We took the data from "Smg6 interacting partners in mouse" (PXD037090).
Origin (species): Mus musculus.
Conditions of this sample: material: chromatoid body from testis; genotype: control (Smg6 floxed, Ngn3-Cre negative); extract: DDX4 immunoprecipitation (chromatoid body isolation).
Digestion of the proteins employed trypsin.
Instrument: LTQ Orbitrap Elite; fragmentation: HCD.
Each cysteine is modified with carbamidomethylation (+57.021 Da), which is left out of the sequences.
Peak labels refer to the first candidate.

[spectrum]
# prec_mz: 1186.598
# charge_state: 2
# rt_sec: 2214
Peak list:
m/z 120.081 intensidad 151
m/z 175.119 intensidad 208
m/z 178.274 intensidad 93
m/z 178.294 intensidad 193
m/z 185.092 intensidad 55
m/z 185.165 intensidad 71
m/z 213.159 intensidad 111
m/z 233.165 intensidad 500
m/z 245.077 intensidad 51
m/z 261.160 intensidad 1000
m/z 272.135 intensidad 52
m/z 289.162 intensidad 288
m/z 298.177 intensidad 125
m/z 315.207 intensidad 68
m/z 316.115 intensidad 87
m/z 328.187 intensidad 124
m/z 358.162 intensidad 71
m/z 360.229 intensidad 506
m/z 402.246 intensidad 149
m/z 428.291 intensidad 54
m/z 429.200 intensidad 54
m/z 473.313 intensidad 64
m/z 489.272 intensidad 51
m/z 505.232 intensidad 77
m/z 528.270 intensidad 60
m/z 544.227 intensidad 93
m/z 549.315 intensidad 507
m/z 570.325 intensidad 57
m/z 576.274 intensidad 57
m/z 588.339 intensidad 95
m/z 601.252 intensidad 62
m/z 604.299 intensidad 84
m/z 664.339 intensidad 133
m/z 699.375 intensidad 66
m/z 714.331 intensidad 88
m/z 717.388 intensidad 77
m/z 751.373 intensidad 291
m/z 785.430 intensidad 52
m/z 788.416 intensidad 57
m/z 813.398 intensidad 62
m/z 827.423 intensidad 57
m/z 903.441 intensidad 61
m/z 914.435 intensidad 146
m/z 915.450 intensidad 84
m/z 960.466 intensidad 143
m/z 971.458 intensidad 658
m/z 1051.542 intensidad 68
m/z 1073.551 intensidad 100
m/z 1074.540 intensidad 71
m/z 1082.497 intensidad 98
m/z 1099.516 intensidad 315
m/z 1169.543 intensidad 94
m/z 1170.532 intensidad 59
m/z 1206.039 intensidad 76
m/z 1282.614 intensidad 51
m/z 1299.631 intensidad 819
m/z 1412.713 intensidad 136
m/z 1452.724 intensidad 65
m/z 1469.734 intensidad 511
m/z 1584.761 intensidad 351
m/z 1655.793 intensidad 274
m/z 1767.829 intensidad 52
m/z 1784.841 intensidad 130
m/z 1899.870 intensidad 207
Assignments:
- 175.12: y1
- 289.16: y2
- 402.25: y3
- 549.32: y4
- 664.34: y5
- 751.37: y6
- 914.44: y7
- 971.46: y8
- 1099.52: y9
- 1299.63: y11
- 1412.71: y12
- 1469.73: y13
- 1584.76: y14
- 1655.79: y15
- 1784.84: y16
- 1899.87: y17
- 261.16: b2
- 360.23: b3
- 473.31: b4
- 588.34: b5
- 717.39: b6
- 788.42: b7
- 903.44: b8
- 960.47: b9
- 1073.55: b10
- 272.14: y2-NH3
- 1082.50: y9-NH3
- 1282.61: y11-NH3
- 1452.72: y13-NH3
- 1767.83: y16-NH3
- 570.33: b5-H2O
- 699.38: b6-H2O
- 233.17: a2
- 185.17: internal LV-CO
- 213.16: internal LV
- 245.08: internal DE
- 316.12: internal DEA
- 328.19: internal VLD
- 358.16: internal LDE
- 429.20: internal LDEA
- 120.08: imm. F
Match: FLVLDEADGLLSQGYSDFINR
Reliability: highly likely, 90%
PTMs: none
Chemical formula: C107H162N26O35
Monoisotopic mass: 2371.1696 Da
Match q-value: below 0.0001
Source protein: ATP-dependent RNA helicase DDX1 (Ddx1, Q91VR5)
Position in protein: 366-386
Residues the ladder does not order: F1-L2, L11-S12